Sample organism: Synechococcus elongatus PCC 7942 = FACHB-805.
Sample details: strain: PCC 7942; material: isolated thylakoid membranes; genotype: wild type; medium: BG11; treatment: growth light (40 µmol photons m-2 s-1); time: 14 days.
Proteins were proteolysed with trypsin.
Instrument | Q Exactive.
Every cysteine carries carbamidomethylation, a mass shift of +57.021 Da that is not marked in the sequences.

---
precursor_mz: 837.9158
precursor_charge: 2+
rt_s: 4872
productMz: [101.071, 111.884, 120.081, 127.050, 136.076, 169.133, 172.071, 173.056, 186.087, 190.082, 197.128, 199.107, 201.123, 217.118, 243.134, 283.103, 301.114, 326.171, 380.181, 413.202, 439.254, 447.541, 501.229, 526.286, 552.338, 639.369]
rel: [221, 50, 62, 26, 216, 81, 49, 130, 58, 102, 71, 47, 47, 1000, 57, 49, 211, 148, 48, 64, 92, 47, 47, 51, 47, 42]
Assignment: DGQISPVELLENYPT (prob. 0.90)
Modified residues: none | Chemical formula: C74H115N17O27 | Theoretical neutral mass: 1673.8148 Da | Precursor mass error: +1.3 ppm | Explained intensity: 86% | Bond coverage: 5 of 14 | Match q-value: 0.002 | Protein: DUF1400 domain-containing protein (Synpcc7942_2609, Q31JY0) | Location: 130-144 | Neutral mass: 1673.817 Da | Stretches of unproven order: D1-G2, I4-S5, P6-N12, P14-T15
Annotated peaks: 101.071 (imm. Q); 136.076 (imm. Y); 169.133 (internal-PV-CO); 173.056 (b2); 186.087 (internal-GQ); 197.128 (internal-PV); 199.107 (y2-H2O); 201.123 (internal-IS); 217.118 (y2); 243.134 (internal-EL); 283.103 (b3-H2O); 301.114 (b3); 326.171 (internal-PVE); 380.181 (y3); 413.202 (internal-SPVE); 439.254 (internal-PVEL); 501.229 (b5); 552.338 (internal-PVELL)